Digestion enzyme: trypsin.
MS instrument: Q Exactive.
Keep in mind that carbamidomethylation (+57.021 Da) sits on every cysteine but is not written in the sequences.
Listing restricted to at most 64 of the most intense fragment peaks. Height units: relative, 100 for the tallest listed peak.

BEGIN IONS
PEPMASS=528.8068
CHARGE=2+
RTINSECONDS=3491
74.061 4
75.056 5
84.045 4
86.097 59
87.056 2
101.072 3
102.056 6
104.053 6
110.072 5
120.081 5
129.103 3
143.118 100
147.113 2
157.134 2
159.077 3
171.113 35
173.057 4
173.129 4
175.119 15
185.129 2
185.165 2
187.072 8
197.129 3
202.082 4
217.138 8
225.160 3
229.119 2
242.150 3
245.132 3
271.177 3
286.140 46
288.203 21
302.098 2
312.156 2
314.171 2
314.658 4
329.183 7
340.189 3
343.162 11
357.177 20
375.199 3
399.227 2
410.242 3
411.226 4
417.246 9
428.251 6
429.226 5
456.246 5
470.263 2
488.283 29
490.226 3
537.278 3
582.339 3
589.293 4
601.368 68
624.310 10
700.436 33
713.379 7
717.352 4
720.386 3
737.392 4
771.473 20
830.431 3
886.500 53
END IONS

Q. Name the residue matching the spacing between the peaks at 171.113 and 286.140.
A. Between the peaks lies a gap of 115.027, matching aspartate (D), for which the residue mass is 115.027.

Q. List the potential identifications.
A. GIDAVLAELR
Match confidence: secure, 99%
Not ruled out: none

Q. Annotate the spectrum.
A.
- 143.118: a2
- 601.368: y5
- 86.097: L/I immonium
- 886.500: y8
- 286.140: b3
- 171.113: b2
- 700.436: y6
- 488.283: y4
- 288.203: y2
- 771.473: y7
- 357.177: b4
- 175.119: y1
- 417.246: y3
- 187.072: DA internal
- 329.183: a4
- 102.056: E immonium
- 428.251: a5
- 456.246: b5
- 84.045: E-H2O immonium
- 159.077: DA-CO internal
- 271.177: y2-NH3
- 399.227: IDAV internal
- 185.129: LA internal
- 314.171: LAE internal
- 229.119: ID internal
- 157.134: LA-CO internal

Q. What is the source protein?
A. Large ribosomal subunit protein bL28 (rpmB, Q7MY29), residues 63 to 72.

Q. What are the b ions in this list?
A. b2, b3, b4 and b5.

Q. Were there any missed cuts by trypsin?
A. No missed sites.